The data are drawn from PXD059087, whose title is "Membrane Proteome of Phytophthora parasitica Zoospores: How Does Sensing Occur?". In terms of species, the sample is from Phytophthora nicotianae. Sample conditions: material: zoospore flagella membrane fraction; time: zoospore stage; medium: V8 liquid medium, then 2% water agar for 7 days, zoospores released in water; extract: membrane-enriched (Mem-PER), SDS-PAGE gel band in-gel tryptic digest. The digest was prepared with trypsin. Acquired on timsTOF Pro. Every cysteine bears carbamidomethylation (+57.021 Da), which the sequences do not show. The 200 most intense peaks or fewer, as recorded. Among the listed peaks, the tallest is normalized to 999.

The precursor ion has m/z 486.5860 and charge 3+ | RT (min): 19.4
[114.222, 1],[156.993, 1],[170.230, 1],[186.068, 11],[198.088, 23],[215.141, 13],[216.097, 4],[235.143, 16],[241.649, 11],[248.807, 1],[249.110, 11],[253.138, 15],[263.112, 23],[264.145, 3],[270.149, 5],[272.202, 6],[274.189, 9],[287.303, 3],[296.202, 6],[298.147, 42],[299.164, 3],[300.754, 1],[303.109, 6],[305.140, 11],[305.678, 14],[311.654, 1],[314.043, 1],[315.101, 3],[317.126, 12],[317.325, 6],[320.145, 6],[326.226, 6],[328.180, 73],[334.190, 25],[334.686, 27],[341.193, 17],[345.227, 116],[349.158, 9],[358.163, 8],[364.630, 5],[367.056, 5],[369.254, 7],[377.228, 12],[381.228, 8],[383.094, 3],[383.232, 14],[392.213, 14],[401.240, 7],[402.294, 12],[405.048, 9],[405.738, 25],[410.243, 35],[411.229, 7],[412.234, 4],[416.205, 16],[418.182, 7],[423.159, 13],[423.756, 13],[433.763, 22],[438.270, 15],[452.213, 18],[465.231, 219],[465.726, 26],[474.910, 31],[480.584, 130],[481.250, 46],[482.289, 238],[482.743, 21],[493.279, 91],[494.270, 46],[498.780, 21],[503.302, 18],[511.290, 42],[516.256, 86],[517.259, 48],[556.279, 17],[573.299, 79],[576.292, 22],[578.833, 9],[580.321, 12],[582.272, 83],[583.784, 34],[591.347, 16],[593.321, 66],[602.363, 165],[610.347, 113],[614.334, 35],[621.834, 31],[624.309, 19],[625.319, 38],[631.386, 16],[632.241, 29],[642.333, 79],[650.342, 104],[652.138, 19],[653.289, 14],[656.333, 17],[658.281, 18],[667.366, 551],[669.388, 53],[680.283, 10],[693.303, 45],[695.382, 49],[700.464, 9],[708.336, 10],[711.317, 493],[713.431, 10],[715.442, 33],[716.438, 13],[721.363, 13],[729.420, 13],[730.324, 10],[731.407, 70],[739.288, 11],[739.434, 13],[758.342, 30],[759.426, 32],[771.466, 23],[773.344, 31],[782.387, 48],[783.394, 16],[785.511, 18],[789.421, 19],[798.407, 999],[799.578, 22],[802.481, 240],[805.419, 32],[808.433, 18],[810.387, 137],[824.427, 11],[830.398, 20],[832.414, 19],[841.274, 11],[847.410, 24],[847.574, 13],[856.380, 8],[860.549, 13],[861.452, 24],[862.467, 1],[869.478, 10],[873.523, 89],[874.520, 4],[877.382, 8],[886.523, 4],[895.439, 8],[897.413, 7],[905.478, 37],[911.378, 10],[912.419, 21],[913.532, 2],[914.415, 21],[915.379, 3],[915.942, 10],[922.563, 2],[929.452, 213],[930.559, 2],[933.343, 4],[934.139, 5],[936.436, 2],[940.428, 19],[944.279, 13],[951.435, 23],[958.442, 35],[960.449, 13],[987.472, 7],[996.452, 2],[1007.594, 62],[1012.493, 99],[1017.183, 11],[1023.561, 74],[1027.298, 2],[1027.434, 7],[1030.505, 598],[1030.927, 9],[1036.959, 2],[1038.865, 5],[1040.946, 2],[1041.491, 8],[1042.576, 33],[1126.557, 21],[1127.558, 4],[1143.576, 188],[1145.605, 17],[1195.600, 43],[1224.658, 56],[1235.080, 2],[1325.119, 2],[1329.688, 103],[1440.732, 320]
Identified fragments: 274.189 (y2 +VR); 345.227 (y3 +A); 482.289 (y4 +H); 241.649 (y4^2); 610.347 (y5 +Q); 305.678 (y5^2); 667.366 (y6 +G); 334.190 (y6^2); 798.407 (y7 +M); 929.452 (y8 +M); 465.231 (y8^2); 1030.505 (y9 +T); 1143.576 (y10 +I); 621.834 (y11^2 +V); 1329.688 (y12 +S); 216.097 (b2 +QS); 593.321 (y5-17); 650.342 (y6-17); 912.419 (y8-17); 1012.493 (y9-18); 1126.557 (y10-17); 1224.658 (y11-18); 656.333 (y12-18^2); 198.088 (b2-18); 298.147 (b3-17); 410.243 (b4-18); 411.229 (b4-17); 511.290 (b5-18); 642.333 (b6-18); 830.398 (b8-18); 958.442 (b9-18); 583.784 (b11-18^2); 480.584 (parent-18^3); 215.141 (internal IT); 401.240 (internal SVIT); 1127.558 (y10-17 M+1)
Peptide candidates:
1. QSVITMMGQHAVR (prob. 99%)
Precursor error: +5.7 ppm
Matched intensity: 51%
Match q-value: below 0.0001
From protein: V-type proton ATPase subunit G (AM587_10006518, W2G8G5)
Position in protein: 90-102
Protein's organism: Phytophthora nicotianae
Neutral mass: 1456.736 Da